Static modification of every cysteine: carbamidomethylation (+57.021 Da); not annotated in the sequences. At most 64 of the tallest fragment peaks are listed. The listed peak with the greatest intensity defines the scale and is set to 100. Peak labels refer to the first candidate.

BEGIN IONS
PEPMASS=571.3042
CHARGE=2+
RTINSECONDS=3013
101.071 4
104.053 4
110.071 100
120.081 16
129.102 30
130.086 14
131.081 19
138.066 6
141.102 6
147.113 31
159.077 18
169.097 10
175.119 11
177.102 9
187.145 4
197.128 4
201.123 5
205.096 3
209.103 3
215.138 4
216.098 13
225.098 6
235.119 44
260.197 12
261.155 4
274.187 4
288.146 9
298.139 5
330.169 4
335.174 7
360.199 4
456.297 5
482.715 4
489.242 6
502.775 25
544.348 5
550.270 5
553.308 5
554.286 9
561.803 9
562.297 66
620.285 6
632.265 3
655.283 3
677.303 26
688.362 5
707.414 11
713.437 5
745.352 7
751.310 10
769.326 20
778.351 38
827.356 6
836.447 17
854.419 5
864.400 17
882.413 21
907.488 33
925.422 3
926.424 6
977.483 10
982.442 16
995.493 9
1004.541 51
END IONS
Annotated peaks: 110.071: imm. H, 129.102: y1-H2O, 130.086: y1-NH3, 141.102: int PA-CO, 147.113: y1, 169.097: int PA, 235.119: b2, 260.197: y2, 288.146: b3-H2O, 298.139: int PAE, 489.242: b9-H2O^2+, 502.775: y9^2+, 544.348: y5, 562.297: p-H2O^2+, 632.265: int PAEYGN, 655.283: b6, 707.414: y6, 751.310: b7-H2O, 769.326: b7, 836.447: y7, 854.419: a8, 864.400: b8-H2O, 882.413: b8, 907.488: y8, 977.483: b9-H2O, 995.493: b9, 1004.541: y9
Sequences that fit:
  HPAEYGNLLK 99%
Mods: none
Elemental formula: C52H80N14O15
Cleavages seen: 9 of 9
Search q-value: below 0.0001
Order taken from the database: none
Probably mixed in: SAGFTGMEQGR, charge 2, m/z 570.76; its peaks: 159.077: b2, 175.119: y1, 216.098: b3, 360.199: y3, 620.285: y5, 677.303: y6, 778.351: y7, 925.422: y8, 982.442: y9

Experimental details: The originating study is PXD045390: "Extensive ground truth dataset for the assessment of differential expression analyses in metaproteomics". Enzyme: trypsin. The mass spectrometer used was Orbitrap Exploris 480, with HCD as the fragmentation method.